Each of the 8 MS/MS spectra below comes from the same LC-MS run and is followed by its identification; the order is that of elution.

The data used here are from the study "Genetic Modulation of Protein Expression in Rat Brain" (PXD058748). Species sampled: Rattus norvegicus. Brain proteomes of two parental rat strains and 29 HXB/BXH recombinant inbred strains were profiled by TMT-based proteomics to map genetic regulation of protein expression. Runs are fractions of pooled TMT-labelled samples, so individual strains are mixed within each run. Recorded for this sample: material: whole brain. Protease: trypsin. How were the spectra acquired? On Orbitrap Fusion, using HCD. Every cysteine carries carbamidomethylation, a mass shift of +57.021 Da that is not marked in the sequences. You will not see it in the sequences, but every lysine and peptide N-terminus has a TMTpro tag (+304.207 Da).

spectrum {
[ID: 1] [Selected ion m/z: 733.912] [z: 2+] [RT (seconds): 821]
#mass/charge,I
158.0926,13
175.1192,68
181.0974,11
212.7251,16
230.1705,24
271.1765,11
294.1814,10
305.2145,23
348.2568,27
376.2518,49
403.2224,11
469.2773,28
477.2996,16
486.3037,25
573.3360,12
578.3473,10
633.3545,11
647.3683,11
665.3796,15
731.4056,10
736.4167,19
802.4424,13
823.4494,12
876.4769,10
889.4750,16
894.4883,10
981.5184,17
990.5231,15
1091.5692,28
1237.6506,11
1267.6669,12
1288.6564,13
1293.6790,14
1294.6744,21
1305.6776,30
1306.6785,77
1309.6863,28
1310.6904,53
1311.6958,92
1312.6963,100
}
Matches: {"ATTSASASPTLR": 0.99}
Intensity explained: 46%
Protein match: Auxilin (Dnajc6, A0A8I6AMT9)
Labelled peaks:
175.12  y1
376.25  b1
469.28  y4-NH3
1091.57  y11
348.26  a1
486.30  y4
305.21  intact tag
736.42  b5
981.52  b8
477.30  b2
889.48  y9
665.38  b4
990.52  y10
158.09  y1-NH3
802.44  y8
823.45  b6
573.34  y5
647.37  b4-H2O
271.18  y2-NH3
578.35  b3
876.48  b7-H2O
731.41  y7
894.49  b7

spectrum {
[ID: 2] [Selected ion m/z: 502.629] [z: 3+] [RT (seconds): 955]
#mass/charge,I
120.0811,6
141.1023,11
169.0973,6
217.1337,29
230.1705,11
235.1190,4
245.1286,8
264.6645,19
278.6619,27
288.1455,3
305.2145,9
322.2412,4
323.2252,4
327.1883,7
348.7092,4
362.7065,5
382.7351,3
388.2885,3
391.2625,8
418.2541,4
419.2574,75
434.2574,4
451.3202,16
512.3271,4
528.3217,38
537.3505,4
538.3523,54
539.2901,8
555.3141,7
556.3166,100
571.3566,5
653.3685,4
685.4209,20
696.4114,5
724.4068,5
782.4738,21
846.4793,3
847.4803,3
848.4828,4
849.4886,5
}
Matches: {"NHPAPFSK": 0.99}
Intensity explained: 84%
Protein match: Heat shock 70 kDa protein 4L (Hspa4l, F7F2F3)
Labelled peaks:
556.32  b2
419.26  b1
538.35  y2
528.32  a2
217.13  internal-PF-CO
278.66  b2²⁺
782.47  y4
685.42  y3
451.32  y1
141.10  internal-PA-CO
305.21  intact tag
539.29  b2-NH3
245.13  internal-PF
391.26  a1
327.19  b3²⁺
169.10  internal-PA
120.08  imm(F)
696.41  a4
724.41  b4
362.71  b4²⁺
653.37  b3
235.12  internal-HP
418.25  y5-H2O²⁺
382.74  y4-H2O²⁺

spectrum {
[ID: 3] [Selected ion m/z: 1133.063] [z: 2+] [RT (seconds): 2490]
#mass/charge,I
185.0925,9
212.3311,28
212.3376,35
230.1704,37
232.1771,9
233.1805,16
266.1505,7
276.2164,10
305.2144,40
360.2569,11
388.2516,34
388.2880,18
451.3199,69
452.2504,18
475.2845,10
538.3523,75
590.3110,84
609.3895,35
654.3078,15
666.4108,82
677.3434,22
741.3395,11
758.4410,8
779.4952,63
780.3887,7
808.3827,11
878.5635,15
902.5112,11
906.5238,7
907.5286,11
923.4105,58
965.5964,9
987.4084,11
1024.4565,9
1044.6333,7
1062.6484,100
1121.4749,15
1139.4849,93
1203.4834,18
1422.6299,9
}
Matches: {"M[+15.9949]SDSMDTDPSVLGASK": 0.99}
Intensity explained: 77%
Protein match: Ras-related protein Rab-3B (Rab3b, Q63941)
Labelled peaks:
1062.65  y8
1139.48  b8-CH4SO
590.31  b3-CH4SO
666.41  y4
538.35  y2
451.32  y1
779.50  y5
923.41  b6-CH4SO
305.21  intact tag
609.39  y3
677.34  b4-CH4SO
1203.48  b8
452.25  b1
654.31  b3
878.56  y6
808.38  b5-CH4SO
987.41  b6
741.34  b4
475.28  b2-CH4SO
1024.46  b7-CH4SO
185.09  internal-PS
1422.63  b11-CH4SO
965.60  y7
1044.63  y8-H2O

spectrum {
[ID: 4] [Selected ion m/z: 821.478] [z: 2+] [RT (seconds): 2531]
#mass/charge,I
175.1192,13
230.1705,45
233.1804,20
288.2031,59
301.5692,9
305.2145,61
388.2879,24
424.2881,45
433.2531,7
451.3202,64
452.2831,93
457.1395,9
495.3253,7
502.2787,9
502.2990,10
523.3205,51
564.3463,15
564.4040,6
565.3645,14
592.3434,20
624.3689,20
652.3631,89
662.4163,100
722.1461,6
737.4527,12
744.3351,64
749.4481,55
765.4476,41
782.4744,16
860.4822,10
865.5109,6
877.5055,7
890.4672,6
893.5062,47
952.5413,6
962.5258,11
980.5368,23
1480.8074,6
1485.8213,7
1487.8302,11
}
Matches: {"FAELQSPNK": 0.99}
Intensity explained: 68%
Labelled peaks:
662.42  y3
452.28  b1
652.36  b3
451.32  y1
305.21  intact tag
749.45  y4
523.32  b2
893.51  b5
424.29  a1
765.45  b4
980.54  b6
624.37  a3
565.36  y2
737.45  a4
962.53  b6-H2O
860.48  y5-NH3
495.33  a2
877.51  y5
865.51  a5
952.54  a6

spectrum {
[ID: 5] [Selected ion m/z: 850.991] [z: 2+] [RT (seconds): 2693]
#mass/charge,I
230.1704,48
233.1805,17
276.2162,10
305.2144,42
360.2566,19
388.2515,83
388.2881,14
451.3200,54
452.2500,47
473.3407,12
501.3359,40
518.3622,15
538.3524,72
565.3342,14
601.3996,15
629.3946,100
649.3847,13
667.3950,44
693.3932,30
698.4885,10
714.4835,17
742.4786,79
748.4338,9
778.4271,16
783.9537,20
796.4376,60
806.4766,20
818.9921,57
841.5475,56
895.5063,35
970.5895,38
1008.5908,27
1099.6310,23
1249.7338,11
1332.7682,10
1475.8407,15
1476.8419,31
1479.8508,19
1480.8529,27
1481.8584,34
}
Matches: {"M[+15.9949]LQLVEESK": 0.99}
Intensity explained: 68%
Protein match: Synaptosomal-associated protein 25 (Snap25, P60881)
Labelled peaks:
629.39  b3-CH4SO
742.48  b4-CH4SO
538.35  y2
796.44  y4
818.99  parent-CH4SO²⁺
841.55  b5-CH4SO
451.32  y1
452.25  b1
667.40  y3
305.21  intact tag
501.34  b2-CH4SO
970.59  b6-CH4SO
895.51  y5
693.39  b3
1008.59  y6
1099.63  b7-CH4SO
806.48  b4
778.43  y4-H2O
565.33  b2
649.38  y3-H2O
1249.73  y8

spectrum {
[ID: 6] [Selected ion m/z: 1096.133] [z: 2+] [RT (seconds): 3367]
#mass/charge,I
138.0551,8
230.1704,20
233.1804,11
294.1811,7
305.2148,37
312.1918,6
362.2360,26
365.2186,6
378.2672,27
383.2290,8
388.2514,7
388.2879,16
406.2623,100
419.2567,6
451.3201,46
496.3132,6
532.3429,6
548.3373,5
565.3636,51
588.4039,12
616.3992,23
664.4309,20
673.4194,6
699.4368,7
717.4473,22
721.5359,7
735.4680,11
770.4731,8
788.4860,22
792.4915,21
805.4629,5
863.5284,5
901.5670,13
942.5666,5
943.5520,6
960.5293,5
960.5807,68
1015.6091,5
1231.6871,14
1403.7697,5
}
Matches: {"TPLTALNTDPAGAVNK": 0.99}
Intensity explained: 81%
Labelled peaks:
406.26  b1
960.58  y7
565.36  y2
451.32  y1
305.21  intact tag
378.27  a1
616.40  b3
717.45  b4
788.49  b5
792.49  y5
664.43  y3
1231.69  b9
901.57  b6
588.40  a3
735.47  y4
770.47  b5-H2O
383.23  internal-PLTA
294.18  internal-PLT-H2O
699.44  b4-H2O
312.19  internal-PLT
496.31  internal-PLTAL
943.55  y7-NH3
1015.61  b7
1403.77  y11
863.53  y6
548.34  y2-NH3

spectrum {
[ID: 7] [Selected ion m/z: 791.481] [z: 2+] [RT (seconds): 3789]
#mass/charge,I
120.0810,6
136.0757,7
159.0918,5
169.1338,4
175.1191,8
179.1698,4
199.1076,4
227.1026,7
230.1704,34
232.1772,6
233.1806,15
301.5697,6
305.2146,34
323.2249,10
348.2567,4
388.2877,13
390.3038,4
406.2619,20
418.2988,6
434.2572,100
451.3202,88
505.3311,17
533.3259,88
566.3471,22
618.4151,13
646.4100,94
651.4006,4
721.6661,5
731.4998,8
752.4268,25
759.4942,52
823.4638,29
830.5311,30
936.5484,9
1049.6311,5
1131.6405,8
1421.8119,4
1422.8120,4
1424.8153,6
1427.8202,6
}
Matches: {"EVLIAWDK": 0.99}
Intensity explained: 80%
Protein match: TBC1 domain family member 4 (Tbc1d4, D3ZGN0)
Labelled peaks:
434.26  b1
646.41  b3
533.33  b2
451.32  y1
759.49  b4
305.21  intact tag
830.53  b5
823.46  y4
752.43  y3
566.35  y2
406.26  a1
505.33  a2
618.42  a3
936.55  y5
731.50  a4
1131.64  b7
1049.63  y6
159.09  imm(W)

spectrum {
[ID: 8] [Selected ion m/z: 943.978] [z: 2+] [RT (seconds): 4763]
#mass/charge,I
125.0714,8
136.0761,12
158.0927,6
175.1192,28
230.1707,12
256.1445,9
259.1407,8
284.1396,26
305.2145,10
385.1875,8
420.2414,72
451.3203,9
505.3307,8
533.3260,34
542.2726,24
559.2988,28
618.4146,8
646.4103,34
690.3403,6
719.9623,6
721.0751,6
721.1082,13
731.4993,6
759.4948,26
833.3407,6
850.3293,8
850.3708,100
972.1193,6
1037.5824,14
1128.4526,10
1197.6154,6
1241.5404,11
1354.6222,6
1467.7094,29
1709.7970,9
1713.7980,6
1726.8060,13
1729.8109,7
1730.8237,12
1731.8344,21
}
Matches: {"DLLLYDCMPWTR": 0.99}
Intensity explained: 80%
Labelled peaks:
850.37  y6
420.24  b1
646.41  b3
533.33  b2
1467.71  y11
175.12  y1
559.30  y4
284.14  internal-PW
759.49  b4
542.27  y4-NH3
1037.58  b6
136.08  imm(Y)
1241.54  y9
1128.45  y8
305.21  intact tag
256.14  internal-PW-CO
259.14  y2-NH3
505.33  a2
618.41  a3
385.19  internal-PWT
158.09  y1-NH3
731.50  a4
1354.62  y10
1197.62  b7
833.34  y6-NH3
690.34  y5